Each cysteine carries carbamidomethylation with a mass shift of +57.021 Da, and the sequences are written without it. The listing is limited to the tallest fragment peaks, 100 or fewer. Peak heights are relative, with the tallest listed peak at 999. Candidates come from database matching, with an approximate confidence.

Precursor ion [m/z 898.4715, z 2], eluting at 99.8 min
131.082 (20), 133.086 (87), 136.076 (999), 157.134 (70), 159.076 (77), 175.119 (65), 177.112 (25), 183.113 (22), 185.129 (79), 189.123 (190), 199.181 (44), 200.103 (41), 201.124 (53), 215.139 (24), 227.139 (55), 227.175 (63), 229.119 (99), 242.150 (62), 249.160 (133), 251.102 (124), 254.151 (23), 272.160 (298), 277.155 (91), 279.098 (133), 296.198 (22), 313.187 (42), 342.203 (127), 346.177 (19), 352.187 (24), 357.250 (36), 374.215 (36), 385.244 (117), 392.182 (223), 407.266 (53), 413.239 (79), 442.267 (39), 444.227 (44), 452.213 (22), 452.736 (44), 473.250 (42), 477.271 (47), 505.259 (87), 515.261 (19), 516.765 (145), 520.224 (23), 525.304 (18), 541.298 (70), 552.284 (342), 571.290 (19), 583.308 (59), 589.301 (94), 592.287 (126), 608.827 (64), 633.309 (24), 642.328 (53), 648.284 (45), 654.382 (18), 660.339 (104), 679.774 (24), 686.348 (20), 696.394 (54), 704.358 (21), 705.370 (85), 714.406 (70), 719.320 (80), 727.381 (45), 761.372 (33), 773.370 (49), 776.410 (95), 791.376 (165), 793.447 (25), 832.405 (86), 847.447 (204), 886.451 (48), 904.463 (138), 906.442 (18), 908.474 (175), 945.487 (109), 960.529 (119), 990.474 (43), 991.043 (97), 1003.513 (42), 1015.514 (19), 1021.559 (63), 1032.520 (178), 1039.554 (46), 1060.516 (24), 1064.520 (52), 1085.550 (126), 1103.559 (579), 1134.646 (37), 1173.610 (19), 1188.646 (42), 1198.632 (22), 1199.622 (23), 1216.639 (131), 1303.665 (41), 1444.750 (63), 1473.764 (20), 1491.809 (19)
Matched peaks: 189.123 -> y2 | 352.187 -> y3 | 159.076 -> b2 | 272.160 -> b3 | 385.244 -> b4 | 442.267 -> b5 | 589.301 -> b6 | 660.339 -> b7 | 791.376 -> b8 | 904.463 -> b9 | 1032.520 -> b10 | 1103.559 -> b11 | 1216.639 -> b12 | 1444.750 -> b14 | 254.151 -> b3-H2O | 525.304 -> b6-CH4SO | 571.290 -> b6-H2O | 642.328 -> b7-H2O | 727.381 -> b8-CH4SO | 773.370 -> b8-H2O | 886.451 -> b9-H2O | 1039.554 -> b11-CH4SO | 1085.550 -> b11-H2O | 1198.632 -> b12-H2O | 1199.622 -> b12-NH3 | 131.082 -> a2 | 357.250 -> a4 | 1188.646 -> a12 | 157.134 -> AL-CO internal | 185.129 -> AL internal | 199.181 -> LL-CO internal | 200.103 -> QA internal | 201.124 -> LD-CO internal | 227.175 -> LL internal | 229.119 -> LD internal | 242.150 -> LQ internal | 249.160 -> YL-CO internal | 251.102 -> DY-CO internal | 277.155 -> YL internal | 279.098 -> DY internal | 313.187 -> LQA internal | 342.203 -> ILD internal | 392.182 -> LDY internal | 413.239 -> AILD internal | 444.227 -> AMLQ internal | 136.076 -> immonium Y
Assignment: SALLGM(ox)AMLQAILDYLG (confidence 0.99)
Theoretical neutral mass: 1794.9260 Da
Mass error: +1.4 ppm
Matched intensity: 62%
Cleavages seen: 13 of 16
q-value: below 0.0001
Protein: Zinc-carboxypeptidase (H16_A1107, Q0KCM3)
Position in protein: 364-380
Taxon: Cupriavidus necator
Order not shown by the fragments: S1-A2, L13-D14, L16-G17

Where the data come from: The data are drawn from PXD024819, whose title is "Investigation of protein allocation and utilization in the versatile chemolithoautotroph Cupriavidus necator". Species sampled: Cupriavidus necator H16. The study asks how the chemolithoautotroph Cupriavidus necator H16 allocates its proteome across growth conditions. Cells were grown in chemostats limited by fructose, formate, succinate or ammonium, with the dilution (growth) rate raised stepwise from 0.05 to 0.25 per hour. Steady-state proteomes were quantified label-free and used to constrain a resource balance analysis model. The sample: strain: H16 (DSM 428); genome: GCA_000009285.2; material: whole cells; setting: chemostat steady state; medium: minimal medium, ammonium limitation (fructose carbon source); dilution rate: 0.20 per hour. Protease used: trypsin. Peptides were fragmented with HCD and the spectra were recorded on Q Exactive HF.